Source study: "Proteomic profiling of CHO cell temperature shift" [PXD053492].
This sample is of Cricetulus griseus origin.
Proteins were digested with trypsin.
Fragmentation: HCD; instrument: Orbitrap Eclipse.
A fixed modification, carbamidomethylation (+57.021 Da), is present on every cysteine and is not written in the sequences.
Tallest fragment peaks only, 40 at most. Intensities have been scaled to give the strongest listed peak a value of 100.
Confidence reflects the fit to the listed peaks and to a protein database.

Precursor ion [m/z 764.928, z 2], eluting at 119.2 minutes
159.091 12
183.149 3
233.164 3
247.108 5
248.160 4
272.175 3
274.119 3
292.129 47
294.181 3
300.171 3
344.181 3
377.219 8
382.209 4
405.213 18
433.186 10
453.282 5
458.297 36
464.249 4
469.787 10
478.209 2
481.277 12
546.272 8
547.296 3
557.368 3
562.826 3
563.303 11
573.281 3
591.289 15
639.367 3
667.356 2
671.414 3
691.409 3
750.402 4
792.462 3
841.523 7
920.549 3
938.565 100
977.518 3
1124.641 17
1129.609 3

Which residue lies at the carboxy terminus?
Lysine, symbol K.

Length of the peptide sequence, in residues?
Residue count: 14.

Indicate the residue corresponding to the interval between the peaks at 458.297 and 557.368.
Spacing 99.071 -> valine (V), residue mass 99.068.

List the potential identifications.
SGFLWPGLNVPLTK
Match confidence: high

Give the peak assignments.
- 938.565: y9
- 292.129: b3
- 458.297: y4
- 405.213: b4
- 1124.641: y10
- 591.289: b5
- 481.277: int PGLNV
- 159.091: imm(W)
- 469.787: y9(2+)
- 377.219: a4
- 382.209: int PGLN
- 248.160: y2
- 562.826: y10(2+)
- 272.175: int LW-CO
- 300.171: int LW
- 671.414: y6
- 573.281: b5-H2O
- 557.368: y5
- 920.549: y9-H2O
- 274.119: b3-H2O

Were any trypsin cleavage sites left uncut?
No, none.

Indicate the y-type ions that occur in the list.
y2, y4, y5, y6, y9 and y10.